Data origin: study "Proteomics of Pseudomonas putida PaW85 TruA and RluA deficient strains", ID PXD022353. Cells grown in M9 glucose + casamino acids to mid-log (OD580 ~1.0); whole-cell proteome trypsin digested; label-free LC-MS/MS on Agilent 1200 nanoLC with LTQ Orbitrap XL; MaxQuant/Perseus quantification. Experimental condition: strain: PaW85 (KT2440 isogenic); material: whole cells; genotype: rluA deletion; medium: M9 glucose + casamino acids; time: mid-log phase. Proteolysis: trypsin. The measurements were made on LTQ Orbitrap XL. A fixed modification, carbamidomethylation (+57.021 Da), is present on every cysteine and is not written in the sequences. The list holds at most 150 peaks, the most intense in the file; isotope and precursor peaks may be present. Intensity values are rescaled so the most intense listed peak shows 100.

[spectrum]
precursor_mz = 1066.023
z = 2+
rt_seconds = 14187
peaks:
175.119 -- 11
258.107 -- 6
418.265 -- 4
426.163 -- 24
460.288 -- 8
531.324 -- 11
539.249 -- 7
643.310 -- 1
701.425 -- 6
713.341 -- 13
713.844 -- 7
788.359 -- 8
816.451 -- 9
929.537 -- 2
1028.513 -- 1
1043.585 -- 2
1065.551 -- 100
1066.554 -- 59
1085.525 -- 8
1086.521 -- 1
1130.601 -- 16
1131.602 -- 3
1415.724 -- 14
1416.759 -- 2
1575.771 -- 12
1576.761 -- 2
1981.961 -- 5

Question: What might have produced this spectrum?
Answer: QGAEGLCGDLSNLDGLAATIR
Reliability: very high, 99%
Lower-ranked matches: none close

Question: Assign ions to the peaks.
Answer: y1 175.119; y4 460.288; y5 531.324; y7 701.425; y8 816.451; y9 929.537; y10 1043.585; y11 1130.601; y14 1415.724; y15 1575.771; b5-NH3 426.163; b6-NH3 539.249; internal-GAE 258.107; y11 iso1 1131.602; y15 iso1 1576.761

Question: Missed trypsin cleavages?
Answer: No missed cleavages.